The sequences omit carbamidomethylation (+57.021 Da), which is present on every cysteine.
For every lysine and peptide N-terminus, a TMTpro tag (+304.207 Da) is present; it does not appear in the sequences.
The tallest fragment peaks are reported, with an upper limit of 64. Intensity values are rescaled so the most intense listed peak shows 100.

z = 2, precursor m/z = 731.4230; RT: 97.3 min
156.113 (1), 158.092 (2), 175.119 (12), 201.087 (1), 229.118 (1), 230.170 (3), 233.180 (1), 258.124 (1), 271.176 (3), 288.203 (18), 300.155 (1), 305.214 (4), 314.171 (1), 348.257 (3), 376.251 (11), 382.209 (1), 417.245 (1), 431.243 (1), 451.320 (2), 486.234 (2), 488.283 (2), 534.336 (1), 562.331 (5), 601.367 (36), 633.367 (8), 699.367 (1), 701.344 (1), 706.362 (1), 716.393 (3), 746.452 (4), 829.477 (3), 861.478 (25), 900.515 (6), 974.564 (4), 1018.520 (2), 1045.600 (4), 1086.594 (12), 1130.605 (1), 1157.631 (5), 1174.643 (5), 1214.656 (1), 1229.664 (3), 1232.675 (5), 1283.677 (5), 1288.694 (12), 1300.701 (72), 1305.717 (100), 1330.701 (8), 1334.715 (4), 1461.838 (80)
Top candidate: AWALDIAELR (almost certain)
Modifications: only the fixed ones; Chemical formula: C61[13C]7H109N15[15N]2O18; Calculated monoisotopic mass: 1460.8312 Da; Error: +0.2 ppm; Share of listed intensity explained: 53%; Backbone bonds with an ion: 9 of 9; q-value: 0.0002; Protein: Alanine aminotransferase 1 (Gpt, P25409); Neutral mass: 1460.831 Da; Residues the ladder does not order: none
Assignments: [(1461.838, "precursor"), (601.367, "y5"), (861.478, "b5"), (288.203, "y2"), (1086.594, "y9"), (175.119, "y1"), (376.251, "b1"), (633.367, "b3"), (900.515, "y8"), (562.331, "b2"), (1174.643, "b8"), (746.452, "b4"), (1045.600, "b7"), (974.564, "b6"), (305.214, "whole tag"), (348.257, "a1"), (829.477, "y7"), (716.393, "y6"), (271.176, "y2-NH3"), (158.092, "y1-NH3"), (486.234, "internal WALD"), (488.283, "y4"), (534.336, "a2"), (300.155, "internal ALD"), (417.245, "y3"), (699.367, "y6-NH3"), (314.171, "internal IAE")]

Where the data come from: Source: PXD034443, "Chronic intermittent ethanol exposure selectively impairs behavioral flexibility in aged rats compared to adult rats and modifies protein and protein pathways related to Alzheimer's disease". The sample material stems from Rattus norvegicus. The sample: material: hippocampus; time: young adult (8 weeks old at start); tmt mix: ethanol gavage and water gavage rats; fraction: 6. Proteins were digested with trypsin. The measurements were made on Q Exactive HF.